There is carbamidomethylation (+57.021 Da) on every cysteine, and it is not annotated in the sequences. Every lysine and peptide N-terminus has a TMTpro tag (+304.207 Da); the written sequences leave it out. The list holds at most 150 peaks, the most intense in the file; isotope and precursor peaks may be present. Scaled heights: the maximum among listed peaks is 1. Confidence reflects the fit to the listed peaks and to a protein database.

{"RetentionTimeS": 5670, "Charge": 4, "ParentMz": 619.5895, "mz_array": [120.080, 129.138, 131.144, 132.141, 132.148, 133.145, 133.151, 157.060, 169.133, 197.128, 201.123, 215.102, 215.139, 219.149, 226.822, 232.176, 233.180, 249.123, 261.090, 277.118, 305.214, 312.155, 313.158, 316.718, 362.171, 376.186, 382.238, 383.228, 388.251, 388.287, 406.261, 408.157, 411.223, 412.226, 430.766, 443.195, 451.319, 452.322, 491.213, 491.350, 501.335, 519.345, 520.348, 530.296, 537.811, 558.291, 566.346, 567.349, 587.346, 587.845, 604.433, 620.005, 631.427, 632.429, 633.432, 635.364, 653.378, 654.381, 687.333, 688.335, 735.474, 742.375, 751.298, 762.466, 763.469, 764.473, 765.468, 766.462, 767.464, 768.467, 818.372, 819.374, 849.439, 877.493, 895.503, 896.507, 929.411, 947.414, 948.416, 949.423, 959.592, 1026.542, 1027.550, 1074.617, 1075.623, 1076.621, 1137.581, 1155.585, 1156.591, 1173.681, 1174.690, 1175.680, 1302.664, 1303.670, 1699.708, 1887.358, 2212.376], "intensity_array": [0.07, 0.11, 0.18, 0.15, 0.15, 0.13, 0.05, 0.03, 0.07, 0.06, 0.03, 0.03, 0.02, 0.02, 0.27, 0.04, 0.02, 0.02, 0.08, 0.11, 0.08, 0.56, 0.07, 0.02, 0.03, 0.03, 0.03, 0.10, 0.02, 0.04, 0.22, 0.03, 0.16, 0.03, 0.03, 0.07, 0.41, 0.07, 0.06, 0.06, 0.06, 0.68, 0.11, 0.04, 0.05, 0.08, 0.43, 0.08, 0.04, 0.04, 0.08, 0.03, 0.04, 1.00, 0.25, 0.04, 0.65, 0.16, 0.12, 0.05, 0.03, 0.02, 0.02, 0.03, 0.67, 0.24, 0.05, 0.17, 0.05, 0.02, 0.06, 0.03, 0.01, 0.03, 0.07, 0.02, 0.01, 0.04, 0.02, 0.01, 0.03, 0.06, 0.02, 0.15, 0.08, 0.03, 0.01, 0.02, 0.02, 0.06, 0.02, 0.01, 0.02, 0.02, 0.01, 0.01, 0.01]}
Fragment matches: 451.32 (y1 +K); 566.35 (y2 +D); 653.38 (y3 +S); 766.46 (y4 +L); 895.50 (y5 +E); 1026.54 (y6 +M); 1155.59 (y7 +E); 1302.66 (y8 +F); 406.26 (b1 +T); 519.35 (b2 +I); 632.43 (b3 +I); 763.47 (b4 +M); 959.59 (b6 +PV); 1074.62 (b7 +D); 1173.68 (b8 +V); 635.36 (y3-H2O); 877.49 (y5-H2O); 1137.58 (y7-H2O); 501.34 (b2-H2O); 491.35 (a2); 604.43 (a3); 735.47 (a4); 169.13 (internal-PV-CO); 197.13 (internal-PV); 201.12 (internal-LS); 215.10 (internal-VD); 249.12 (internal-FE-CO); 261.09 (internal-EM); 277.12 (internal-FE); 312.16 (internal-PVD); 362.17 (internal-DVF); 376.19 (internal-VFE); 408.16 (internal-FEM); 411.22 (internal-PVDV); 443.20 (internal-MPVD); 491.21 (internal-DVFE); 558.29 (internal-PVDVF); 687.33 (internal-PVDVFE); 120.08 (immonium F); 305.21 (tag ion); 129.14 (reporter); 131.14 (reporter); 132.14 (reporter); 132.15 (reporter); 133.15 (reporter); 133.15 (reporter); 313.16 (internal-PVD 13C); 412.23 (internal-PVDV 13C); 452.32 (y1 13C); 520.35 (b2 13C); 567.35 (y2 13C); 633.43 (b3 13C); 654.38 (y3 13C); 688.34 (internal-PVDVFE 13C); 764.47 (b4 13C); 767.46 (y4 13C); 768.47 (y4 13C2); 896.51 (y5 13C); 1027.55 (y6 13C); 1075.62 (b7 13C); 1076.62 (b7 13C2); 1156.59 (y7 13C); 1174.69 (b8 13C); 1303.67 (y8 13C)
Putative IDs:
1. TIIMPVDVFEMELSDK 0.99
PTMs: only the fixed ones
Chemical formula: C99[13C]14H185N19[15N]4O33S2
Precursor mass error: -0.4 ppm
Share of listed intensity explained: 88%
Bond coverage: 14 of 15
Precursor neutral mass: 2474.329 Da

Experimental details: The sample was digested using trypsin. Instrument used: Orbitrap Fusion Lumos.